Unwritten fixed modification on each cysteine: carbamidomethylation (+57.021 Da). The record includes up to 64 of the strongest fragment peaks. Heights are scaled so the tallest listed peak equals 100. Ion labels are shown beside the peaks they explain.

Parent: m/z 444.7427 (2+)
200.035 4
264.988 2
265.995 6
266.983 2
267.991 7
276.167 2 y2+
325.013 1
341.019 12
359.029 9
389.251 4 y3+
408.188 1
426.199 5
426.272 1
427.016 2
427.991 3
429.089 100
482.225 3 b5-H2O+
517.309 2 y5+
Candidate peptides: {"ELEGALTR": 0.90}
Monoisotopic mass: 887.4712 Da; Precursor mass error: -0.4 ppm; Matched intensity: 6%; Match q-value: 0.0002; Order not fixed by the main ion series: E1-E3, G4-A5, T7-R8

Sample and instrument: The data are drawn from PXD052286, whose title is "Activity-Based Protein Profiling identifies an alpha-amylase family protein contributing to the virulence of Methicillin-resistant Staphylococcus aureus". The sample is from Staphylococcus aureus. Activity-based protein profiling was used to find active retaining glycosidases in methicillin-resistant Staphylococcus aureus as possible drug targets. Live USA300 JE2 cells were labelled with a cocktail of three biotinylated glycosidase probes or with DMSO vehicle, in three biological replicates, and the probe-bound proteins were enriched on streptavidin and identified by LC-MS/MS. Candidate enzymes were then tested by CRISPRi silencing for growth, biofilm formation and virulence. Experimental condition: strain: USA300 JE2; material: cells; medium: tryptic soy agar with 100 mM MgCl2; time: 24 h growth; extract: streptavidin enrichment of probe-labelled proteins. The enzyme used for digestion was trypsin. Acquisition details: instrument LTQ Orbitrap, fragmentation CID.